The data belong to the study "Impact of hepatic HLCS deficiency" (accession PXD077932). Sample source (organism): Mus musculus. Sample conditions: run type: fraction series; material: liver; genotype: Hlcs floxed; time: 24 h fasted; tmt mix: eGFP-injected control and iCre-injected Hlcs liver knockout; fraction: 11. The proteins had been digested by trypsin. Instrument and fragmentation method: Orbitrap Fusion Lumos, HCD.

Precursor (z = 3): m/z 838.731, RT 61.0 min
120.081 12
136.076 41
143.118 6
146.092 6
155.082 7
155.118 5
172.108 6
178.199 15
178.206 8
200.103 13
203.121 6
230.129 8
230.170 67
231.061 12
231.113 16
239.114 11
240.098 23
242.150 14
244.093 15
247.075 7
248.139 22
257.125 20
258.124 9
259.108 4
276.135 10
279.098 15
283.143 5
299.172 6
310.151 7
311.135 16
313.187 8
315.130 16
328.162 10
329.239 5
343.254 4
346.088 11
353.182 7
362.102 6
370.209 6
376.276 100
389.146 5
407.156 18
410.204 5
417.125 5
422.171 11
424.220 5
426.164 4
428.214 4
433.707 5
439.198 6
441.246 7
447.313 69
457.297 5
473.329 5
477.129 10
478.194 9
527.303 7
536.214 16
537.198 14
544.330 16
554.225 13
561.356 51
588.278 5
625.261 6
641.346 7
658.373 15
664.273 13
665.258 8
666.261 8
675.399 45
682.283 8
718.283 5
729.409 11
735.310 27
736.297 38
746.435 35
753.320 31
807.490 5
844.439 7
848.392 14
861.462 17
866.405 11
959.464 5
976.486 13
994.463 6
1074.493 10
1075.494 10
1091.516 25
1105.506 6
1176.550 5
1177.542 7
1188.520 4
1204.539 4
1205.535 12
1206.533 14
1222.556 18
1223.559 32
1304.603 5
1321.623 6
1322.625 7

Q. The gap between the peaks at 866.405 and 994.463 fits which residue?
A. The difference is 128.058, which corresponds to glutamine (Q), residue mass 128.059.

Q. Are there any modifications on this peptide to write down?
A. Yes, record a TMT 6/10/11-plex tag on K20.

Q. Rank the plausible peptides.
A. QFYDQALQQAVMDDDANNAK[+229.1629] - high, 99%

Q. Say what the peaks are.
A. 376.276 (y1), 447.313 (y2), 230.170 (tag ion), 561.356 (y3), 675.399 (y4), 136.076 (imm(Y)), 736.297 (b6-17), 746.435 (y5), 753.320 (b6), 735.310 (b6-18), 1091.516 (y8), 248.139 (a2), 257.125 (int(QQ)), 1222.556 (y9), 407.156 (int(YDQ)), 861.462 (y6), 315.130 (int(DQA)), 544.330 (y3-17), 536.214 (b4-18), 658.373 (y4-17), 279.098 (int(YD)), 244.093 (int(DQ)), 848.392 (b7-18), 1206.533 (y9-17 M+1), 537.198 (b4-17), 242.150 (int(LQ)), 664.273 (b5-18), 554.225 (b4), 200.103 (int(QA)), 976.486 (y7), 120.081 (imm(F)), 1205.535 (y9-17), 231.061 (int(DD)), 346.088 (int(DDD)), 422.171 (b3-17), 866.405 (b7), 729.409 (y5-17), 1075.494 (y8-17 M+1), 1074.493 (y8-17), 276.135 (b2), 477.129 (int(MDDD)), 328.162 (int(QQA)), 478.194 (int(YDQA)), 258.124 (b2-18), 313.187 (int(QAL)), 682.283 (b5), 665.258 (b5-17), 247.075 (int(MD)), 844.439 (y6-17), 1322.625 (y10 M+1), 441.246 (int(QALQ)), 439.198 (b3), 362.102 (int(MDD)), 994.463 (b8), 172.108 (int(QA-28)), 370.209 (int(LQQ)), 299.172 (int(QAV)), 1321.623 (y10), 959.464 (y7-17), 417.125 (int(DDDA)), 1304.603 (y10-17), 426.164 (int(FYD)), 428.214 (int(DQAL)), 1204.539 (y9-18), 259.108 (b2-17)

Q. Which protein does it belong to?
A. CD81 antigen (Cd81, P35762), residues 125 to 144.

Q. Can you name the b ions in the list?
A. b2, b3, b4, b5, b6, b7 and b8.